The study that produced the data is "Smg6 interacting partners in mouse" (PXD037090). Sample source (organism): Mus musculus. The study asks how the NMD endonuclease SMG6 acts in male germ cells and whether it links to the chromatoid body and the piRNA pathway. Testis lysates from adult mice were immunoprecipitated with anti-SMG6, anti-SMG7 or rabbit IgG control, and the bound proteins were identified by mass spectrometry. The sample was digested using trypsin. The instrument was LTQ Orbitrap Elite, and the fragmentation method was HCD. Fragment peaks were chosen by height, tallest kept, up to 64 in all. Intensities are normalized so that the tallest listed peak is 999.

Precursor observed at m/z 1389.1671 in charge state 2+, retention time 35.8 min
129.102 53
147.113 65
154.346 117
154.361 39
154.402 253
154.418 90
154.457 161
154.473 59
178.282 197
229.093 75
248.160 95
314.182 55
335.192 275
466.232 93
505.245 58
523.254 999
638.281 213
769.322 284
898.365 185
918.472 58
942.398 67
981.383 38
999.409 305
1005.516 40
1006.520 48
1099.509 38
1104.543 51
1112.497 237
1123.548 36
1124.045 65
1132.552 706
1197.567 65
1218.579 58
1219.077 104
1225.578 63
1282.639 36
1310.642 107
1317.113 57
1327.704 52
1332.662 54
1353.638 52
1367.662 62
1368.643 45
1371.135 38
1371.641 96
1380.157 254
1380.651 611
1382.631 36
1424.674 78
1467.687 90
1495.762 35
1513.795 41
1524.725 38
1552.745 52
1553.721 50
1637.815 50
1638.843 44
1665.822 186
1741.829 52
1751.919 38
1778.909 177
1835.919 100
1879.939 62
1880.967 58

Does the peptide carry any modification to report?
Nope.

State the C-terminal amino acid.
K (lysine).

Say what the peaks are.
y(1)-H2O+ 129.10 | y(1)+ 147.11 | b(3)+ 229.09 | y(2)+ 248.16 | y(3)+ 335.19 | y(4)+ 466.23 | y(5)-H2O+ 505.25 | y(5)+ 523.25 | y(6)+ 638.28 | y(7)+ 769.32 | y(8)+ 898.37 | y(16)++ 918.47 | b(12)+ 942.40 | y(9)+ 999.41 | y(10)+ 1112.50 | y(22)-H2O++ 1123.55 | y(22)-NH3++ 1124.05 | y(22)++ 1132.55 | b(14)+ 1197.57 | y(24)++ 1218.58 | y(24)++ M+1 1219.08 | y(11)+ 1225.58 | b(15)+ 1310.64 | y(12)+ 1353.64 | precursor-H2O++ 1380.16 | precursor-NH3++ 1380.65 | b(16)+ 1424.67 | y(13)+ 1467.69 | b(17)+ 1552.75 | b(18)+ 1665.82 | b(19)+ 1778.91 | y(16)+ 1835.92

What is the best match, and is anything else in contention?
GGNIGDGGGAADRVINQILTEMDGMSTK
Confidence in the match: 99%
Other contenders: none found